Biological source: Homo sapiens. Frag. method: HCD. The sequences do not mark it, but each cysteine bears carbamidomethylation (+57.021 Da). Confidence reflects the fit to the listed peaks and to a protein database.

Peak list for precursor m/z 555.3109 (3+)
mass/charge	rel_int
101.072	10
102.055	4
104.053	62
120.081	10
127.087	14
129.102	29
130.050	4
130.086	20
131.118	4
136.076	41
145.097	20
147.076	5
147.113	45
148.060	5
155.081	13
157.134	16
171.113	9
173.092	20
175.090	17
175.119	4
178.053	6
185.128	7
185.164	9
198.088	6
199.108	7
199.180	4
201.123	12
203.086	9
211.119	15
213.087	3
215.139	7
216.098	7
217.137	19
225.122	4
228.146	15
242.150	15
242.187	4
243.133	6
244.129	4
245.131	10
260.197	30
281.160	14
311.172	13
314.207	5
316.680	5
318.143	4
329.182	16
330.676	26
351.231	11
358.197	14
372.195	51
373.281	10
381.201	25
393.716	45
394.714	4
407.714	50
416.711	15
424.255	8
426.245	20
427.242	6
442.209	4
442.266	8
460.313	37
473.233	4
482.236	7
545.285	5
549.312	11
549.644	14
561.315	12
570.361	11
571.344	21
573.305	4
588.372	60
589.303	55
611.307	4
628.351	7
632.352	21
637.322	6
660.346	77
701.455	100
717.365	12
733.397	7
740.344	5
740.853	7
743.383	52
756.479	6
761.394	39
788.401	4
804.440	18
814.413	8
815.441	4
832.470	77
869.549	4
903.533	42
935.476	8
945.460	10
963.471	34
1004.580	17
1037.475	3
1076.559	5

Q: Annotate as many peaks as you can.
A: 101.072: immonium Q | 104.053: immonium M | 129.102: y1-H2O | 130.086: y1-NH3 | 136.076: immonium Y | 145.097: int. AT-CO | 147.113: y1 | 155.081: int. AT-H2O | 171.113: int. PT-CO | 173.092: int. AT | 175.090: int. AM-CO | 198.088: int. QS-H2O | 199.108: int. PT | 201.123: int. SL | 203.086: int. AM | 211.119: b2-NH3 | 216.098: int. QS | 217.137: int. ML-CO | 228.146: b2 | 242.150: int. LQ | 242.187: y2-H2O | 244.129: int. ATA | 245.131: int. ML | 260.197: y2 | 311.172: int. LQS-H2O | 314.207: int. SLL | 329.182: int. LQS | 330.676: b6 2+ | 351.231: y6 2+ | 372.195: b7-H2O 2+ | 373.281: y3 | 381.201: b7 2+ | 407.714: b8-H2O 2+ | 426.245: b4 | 442.266: int. LQSL | 460.313: y4 | 473.233: b9-H2O 2+ | 482.236: b9 2+ | 549.312: prec-H2O 3+ | 549.644: prec-H2O 3+ iso1 | 561.315: a5 | 570.361: y5-H2O | 571.344: y5-NH3 | 588.372: y5 | 589.303: b5 | 632.352: a6 | 637.322: b12-H2O 2+ | 660.346: b6 | 701.455: y6 | 733.397: a7 | 743.383: b7-H2O | 761.394: b7 | 814.413: b8-H2O | 903.533: y8 | 935.476: a9 | 945.460: b9-H2O | 963.471: b9 | 1004.580: y9 | 1076.559: b10

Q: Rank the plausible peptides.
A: ARPTYATAMLQSLLK (confidence 99%)

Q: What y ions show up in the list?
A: y1, y2, y3, y4, y5, y6, y8 and y9.

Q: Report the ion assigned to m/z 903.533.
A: The signal at m/z 903.533 corresponds to y8, namely the last 8 residues (AMLQSLLK), charge 1+.

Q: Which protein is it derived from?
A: Unconventional myosin-VI (MYO6, Q9UM54), residues 1280 to 1294.